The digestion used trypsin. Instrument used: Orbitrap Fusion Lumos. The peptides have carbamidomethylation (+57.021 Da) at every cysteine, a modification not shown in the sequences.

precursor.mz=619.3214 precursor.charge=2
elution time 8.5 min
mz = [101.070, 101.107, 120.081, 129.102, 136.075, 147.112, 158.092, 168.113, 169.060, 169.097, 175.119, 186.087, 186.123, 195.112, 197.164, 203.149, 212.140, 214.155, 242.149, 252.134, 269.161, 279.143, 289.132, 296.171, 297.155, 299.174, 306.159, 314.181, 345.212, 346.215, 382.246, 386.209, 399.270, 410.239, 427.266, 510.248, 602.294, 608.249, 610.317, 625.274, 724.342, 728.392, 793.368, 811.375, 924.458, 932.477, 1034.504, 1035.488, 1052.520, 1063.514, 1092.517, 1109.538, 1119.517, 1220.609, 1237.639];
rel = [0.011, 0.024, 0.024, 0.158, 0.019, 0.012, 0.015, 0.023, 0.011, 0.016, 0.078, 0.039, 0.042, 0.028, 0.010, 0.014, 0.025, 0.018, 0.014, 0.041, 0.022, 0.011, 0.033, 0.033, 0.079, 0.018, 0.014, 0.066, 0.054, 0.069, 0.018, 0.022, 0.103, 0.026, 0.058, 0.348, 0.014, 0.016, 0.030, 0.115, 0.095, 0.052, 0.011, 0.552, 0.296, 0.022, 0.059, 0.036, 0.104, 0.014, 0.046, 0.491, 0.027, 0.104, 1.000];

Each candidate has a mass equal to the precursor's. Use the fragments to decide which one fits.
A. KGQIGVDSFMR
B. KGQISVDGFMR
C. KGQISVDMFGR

B.

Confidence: 0.99
Labelled peaks: imm Q at 101.070; a1 at 101.107; imm F at 120.081; y1-NH3 at 158.092; b2-H2O at 168.113; b2-NH3 at 169.097; y1 at 175.119; int(GQ) at 186.087; b2 at 186.123; int(QI-CO) at 214.155; int(QI) at 242.149; y2-NH3 at 289.132; b3-H2O at 296.171; b3-NH3 at 297.155; y2 at 306.159; b3 at 314.181; a4 at 399.270; b4-NH3 at 410.239; b4 at 427.266; y4 at 510.248; y5-NH3 at 608.249; precursor-H2O^2 at 610.317; y5 at 625.274; y6 at 724.342; b7 at 728.392; y7-H2O at 793.368; y7 at 811.375; y8 at 924.458; b9 at 932.477; y9-H2O at 1034.504; y9-NH3 at 1035.488; y9 at 1052.520; b10 at 1063.514; y10-NH3 at 1092.517; y10 at 1109.538; precursor at 1237.639